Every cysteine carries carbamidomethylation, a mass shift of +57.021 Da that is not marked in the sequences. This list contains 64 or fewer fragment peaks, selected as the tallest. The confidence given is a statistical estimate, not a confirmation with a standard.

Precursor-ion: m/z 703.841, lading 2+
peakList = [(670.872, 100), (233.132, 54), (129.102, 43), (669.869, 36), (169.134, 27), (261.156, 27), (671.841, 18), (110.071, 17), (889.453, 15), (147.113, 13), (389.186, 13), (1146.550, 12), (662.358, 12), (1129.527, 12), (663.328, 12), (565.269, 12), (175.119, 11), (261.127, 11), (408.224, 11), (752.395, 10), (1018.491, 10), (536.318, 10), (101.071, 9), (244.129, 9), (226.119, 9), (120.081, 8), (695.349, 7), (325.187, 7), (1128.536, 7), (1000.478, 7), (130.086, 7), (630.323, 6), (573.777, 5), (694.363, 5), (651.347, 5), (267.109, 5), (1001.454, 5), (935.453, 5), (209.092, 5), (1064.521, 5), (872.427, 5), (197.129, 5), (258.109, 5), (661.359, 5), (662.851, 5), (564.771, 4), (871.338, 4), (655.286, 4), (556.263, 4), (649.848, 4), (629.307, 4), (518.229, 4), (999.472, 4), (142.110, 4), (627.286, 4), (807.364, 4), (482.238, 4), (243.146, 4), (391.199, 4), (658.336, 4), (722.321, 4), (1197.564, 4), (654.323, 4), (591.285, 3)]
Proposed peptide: M[Oxidation]IQEHTDKFNK (99%)
PTMs: oxidation on M1 | Formula: C60H95N17O20S | Monoisotopic mass: 1405.6660 Da | Intensity explained: 57% | Measured neutral mass: 1405.667 Da
Peak assignments:
| m/z | ion |
|---|---|
| 147.11 | y1 |
| 261.16 | y2 |
| 408.22 | y3 |
| 536.32 | y4 |
| 651.35 | y5 |
| 752.40 | y6 |
| 889.45 | y7 |
| 1018.49 | y8 |
| 1146.55 | y9 |
| 630.32 | y10^2 |
| 261.13 | b2 |
| 389.19 | b3 |
| 518.23 | b4 |
| 655.29 | b5 |
| 129.10 | y1-H2O |
| 130.09 | y1-NH3 |
| 243.15 | y2-H2O |
| 244.13 | y2-NH3 |
| 391.20 | y3-NH3 |
| 872.43 | y7-NH3 |
| 1000.48 | y8-H2O |
| 1129.53 | y9-NH3 |
| 565.27 | y9-NH3^2 |
| 197.13 | b2-CH4SO |
| 325.19 | b3-CH4SO |
| 591.29 | b5-CH4SO |
| 807.36 | b7-CH4SO |
| 935.45 | b8-CH4SO |
| 233.13 | a2 |
| 671.84 | p-CH4SO^2 |
| 258.11 | int QE |
| 267.11 | int EH |
| 482.24 | int HTDK |
| 101.07 | Q immonium |
| 110.07 | H immonium |
| 120.08 | F immonium |

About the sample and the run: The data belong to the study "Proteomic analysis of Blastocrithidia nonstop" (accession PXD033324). Sample conditions: organism: Blastocrithidia nonstop; strain: p57; material: cells; extract: tryptic peptides (FASP). Protease for the digest: trypsin. Acquisition details: instrument LTQ Orbitrap Elite, fragmentation HCD.